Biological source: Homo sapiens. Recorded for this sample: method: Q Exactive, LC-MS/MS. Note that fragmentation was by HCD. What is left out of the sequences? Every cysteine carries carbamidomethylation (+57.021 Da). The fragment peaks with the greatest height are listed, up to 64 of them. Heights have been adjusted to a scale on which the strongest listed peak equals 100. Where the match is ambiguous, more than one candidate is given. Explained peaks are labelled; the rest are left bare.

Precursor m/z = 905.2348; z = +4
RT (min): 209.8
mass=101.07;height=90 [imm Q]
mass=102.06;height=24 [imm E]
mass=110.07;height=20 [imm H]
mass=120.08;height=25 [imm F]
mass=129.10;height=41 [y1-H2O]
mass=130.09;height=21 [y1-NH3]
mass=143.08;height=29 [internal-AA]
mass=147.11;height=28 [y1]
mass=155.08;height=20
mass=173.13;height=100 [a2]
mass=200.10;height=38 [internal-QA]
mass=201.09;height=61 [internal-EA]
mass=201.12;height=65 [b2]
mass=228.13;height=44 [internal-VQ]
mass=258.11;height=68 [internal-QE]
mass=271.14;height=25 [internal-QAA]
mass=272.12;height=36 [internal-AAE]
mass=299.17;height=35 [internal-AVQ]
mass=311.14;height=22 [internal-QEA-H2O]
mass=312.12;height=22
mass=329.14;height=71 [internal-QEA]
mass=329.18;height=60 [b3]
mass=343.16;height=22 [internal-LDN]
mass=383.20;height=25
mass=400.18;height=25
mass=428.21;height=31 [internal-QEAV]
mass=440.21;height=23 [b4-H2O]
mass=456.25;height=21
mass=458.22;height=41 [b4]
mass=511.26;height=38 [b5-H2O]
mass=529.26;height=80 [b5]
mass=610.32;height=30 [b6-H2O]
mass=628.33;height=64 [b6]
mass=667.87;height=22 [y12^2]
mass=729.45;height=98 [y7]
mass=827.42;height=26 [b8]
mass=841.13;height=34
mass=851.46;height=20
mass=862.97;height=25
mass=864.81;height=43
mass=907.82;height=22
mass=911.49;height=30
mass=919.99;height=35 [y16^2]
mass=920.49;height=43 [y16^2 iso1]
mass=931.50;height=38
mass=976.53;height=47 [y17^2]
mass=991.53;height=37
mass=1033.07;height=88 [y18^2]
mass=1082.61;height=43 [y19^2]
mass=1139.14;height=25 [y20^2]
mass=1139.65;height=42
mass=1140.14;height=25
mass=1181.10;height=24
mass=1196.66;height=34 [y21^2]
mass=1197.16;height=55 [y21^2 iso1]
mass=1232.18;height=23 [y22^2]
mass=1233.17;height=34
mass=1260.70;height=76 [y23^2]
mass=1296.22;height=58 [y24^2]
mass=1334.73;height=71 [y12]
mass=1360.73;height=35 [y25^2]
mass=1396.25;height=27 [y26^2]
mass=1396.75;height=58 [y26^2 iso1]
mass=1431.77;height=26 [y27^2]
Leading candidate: SLQEAVQAAEAGADLVLLDNFKPEELHPTATVLK (secure, 99%)
Modifications: none; Elemental formula: C161H261N41O53; Theoretical neutral mass: 3616.8988 Da; Precursor mass error: +3.1 ppm; Intensity explained: 81%; Protein's organism: Homo sapiens; Residues the ladder does not order: S1-L2, D19-K22, P23-H27, P28-L33